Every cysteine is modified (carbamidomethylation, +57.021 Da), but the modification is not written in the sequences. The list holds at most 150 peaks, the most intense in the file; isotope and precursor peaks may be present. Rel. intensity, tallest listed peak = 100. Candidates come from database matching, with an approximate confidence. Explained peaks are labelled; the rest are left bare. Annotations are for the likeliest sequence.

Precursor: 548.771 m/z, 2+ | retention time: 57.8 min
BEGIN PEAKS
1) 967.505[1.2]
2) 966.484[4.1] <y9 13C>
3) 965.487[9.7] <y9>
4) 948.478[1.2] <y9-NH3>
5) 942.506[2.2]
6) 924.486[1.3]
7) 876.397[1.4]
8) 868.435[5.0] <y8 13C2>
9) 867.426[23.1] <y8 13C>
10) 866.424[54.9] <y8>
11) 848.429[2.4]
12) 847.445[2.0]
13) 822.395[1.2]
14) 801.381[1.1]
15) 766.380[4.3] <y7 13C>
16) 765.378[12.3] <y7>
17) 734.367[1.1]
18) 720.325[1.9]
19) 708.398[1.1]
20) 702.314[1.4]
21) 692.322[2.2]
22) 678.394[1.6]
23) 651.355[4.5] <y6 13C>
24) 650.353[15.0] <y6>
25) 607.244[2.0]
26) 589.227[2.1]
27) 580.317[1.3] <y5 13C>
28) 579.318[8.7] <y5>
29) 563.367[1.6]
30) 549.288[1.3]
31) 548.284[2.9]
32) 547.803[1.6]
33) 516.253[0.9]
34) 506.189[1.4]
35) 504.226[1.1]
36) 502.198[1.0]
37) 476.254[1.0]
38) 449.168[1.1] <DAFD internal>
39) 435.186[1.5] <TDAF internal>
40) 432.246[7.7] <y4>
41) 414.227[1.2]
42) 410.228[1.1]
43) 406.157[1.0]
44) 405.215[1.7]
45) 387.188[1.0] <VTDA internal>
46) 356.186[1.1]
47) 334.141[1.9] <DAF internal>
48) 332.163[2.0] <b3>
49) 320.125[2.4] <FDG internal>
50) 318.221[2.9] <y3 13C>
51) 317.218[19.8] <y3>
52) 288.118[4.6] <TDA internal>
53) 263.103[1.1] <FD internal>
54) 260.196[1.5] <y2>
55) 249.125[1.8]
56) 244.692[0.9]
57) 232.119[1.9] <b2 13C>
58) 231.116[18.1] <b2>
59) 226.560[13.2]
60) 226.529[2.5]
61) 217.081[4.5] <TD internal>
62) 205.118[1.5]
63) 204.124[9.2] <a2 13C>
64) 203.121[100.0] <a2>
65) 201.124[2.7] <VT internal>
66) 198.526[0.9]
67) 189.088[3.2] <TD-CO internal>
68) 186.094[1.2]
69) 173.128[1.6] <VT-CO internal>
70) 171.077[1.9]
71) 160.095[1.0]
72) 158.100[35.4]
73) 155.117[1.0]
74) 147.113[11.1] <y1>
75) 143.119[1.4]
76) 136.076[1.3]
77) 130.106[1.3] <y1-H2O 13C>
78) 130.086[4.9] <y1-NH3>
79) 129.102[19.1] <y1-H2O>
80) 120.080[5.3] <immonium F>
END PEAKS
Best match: MVTDAFDGLK
Match probability: 99%
Chemical formula: C48H77N11O16S
Calculated monoisotopic mass: 1095.5270 Da
Explained intensity: 77%
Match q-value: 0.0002
Measured neutral mass: 1095.527 Da
Residues the ladder does not order: none

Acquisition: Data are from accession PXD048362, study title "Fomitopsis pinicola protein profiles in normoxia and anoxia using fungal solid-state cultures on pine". In terms of species, the sample is from Fomitopsis pinicola. The proteins had been digested by trypsin. The mass spectrometer was Orbitrap Exploris 480.